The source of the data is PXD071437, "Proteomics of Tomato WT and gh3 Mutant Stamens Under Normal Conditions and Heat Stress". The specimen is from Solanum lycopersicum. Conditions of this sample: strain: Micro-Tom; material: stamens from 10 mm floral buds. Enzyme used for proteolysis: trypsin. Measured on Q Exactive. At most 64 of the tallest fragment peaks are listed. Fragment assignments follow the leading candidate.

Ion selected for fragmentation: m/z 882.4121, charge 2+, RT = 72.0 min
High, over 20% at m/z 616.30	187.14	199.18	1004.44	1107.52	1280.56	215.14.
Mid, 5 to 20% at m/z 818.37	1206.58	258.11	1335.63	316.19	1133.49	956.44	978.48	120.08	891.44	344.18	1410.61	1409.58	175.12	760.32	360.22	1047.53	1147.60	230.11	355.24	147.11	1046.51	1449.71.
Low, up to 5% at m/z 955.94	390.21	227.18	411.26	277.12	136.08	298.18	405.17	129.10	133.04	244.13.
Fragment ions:
imm. F	120.08
y1	175.12
a2	199.18
b2	227.18
internal QE-CO	230.11
internal QE	258.11
internal EF	277.12
b3	355.24
y3	390.21
internal QEF	405.17
y5	616.30
y12-H2O++	760.32
y7	818.37
y8	1004.44
y9	1133.49
y10	1280.56
y11	1409.58
Best match: LIQEFEWSDPENTR (confidence 99%)
Modified residues: none | Calculated monoisotopic mass: 1762.8162 Da | Share of listed intensity explained: 54% | Bond coverage: 9 of 13 | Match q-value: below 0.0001 | Source protein: Cytochrome P450 7719 (CYP77A19, A0A3Q7GL69) | Position in protein: 473-486 | Taxon: Solanum lycopersicum | Neutral mass: 1762.810 Da